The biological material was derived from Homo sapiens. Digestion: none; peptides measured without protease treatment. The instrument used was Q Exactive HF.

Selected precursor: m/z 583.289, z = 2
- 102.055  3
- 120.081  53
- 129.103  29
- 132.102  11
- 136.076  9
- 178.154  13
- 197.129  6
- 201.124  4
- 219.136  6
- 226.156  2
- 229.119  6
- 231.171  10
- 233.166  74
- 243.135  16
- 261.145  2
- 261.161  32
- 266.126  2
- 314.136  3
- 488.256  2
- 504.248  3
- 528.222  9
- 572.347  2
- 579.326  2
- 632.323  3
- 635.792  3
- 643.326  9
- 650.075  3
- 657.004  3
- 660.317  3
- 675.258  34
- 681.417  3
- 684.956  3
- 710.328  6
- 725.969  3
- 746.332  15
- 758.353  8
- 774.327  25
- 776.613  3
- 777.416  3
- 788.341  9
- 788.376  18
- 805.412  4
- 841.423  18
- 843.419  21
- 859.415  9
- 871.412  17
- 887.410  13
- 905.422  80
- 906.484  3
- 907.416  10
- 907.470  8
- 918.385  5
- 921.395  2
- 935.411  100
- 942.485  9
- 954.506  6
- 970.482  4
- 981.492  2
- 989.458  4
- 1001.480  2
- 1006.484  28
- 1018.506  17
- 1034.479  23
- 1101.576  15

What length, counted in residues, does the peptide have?
Residues: 9.

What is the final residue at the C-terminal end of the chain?
Leucine or isoleucine [L/I].

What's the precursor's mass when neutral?
Applying (m/z − 1.00728) × 2 yields 1164.563 Da.

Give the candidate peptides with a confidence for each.
1) FLFDHQM(ox)VL (0.99)

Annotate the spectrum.
imm(F) = 120.081, y(1) = 132.102, y(2) = 231.171, a(2) = 233.166, b(2) = 261.161, int(HQ) = 266.126, y(4)-H2O = 488.256, int(FDHQ) = 528.222, y(5)-CH4SO = 579.326, a(5) = 632.323, y(5) = 643.326, b(5) = 660.317, y(6) = 758.353, b(6) = 788.376, y(7)-CH4SO = 841.423, b(7)-CH4SO = 871.412, y(7)-H2O = 887.410, y(7) = 905.422, a(7) = 907.416, b(7)-NH3 = 918.385, b(7) = 935.411, y(8)-CH4SO = 954.506, b(8)-CH4SO = 970.482, y(8)-NH3 = 1001.480, a(8) = 1006.484, y(8) = 1018.506, b(8) = 1034.479

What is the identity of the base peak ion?
That's b(7) at m/z 935.411, in other words the first 7 residues (FLFDHQM), charge 1+.

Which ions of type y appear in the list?
y1, y2, y5, y6, y7 and y8.

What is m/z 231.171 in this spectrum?
m/z 231.171 corresponds to y(2), i.e. the last 2 residues (VL), charge 1+.

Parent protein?
Rho guanine nucleotide exchange factor 9 (ARHGEF9, O43307), residues 341 to 349.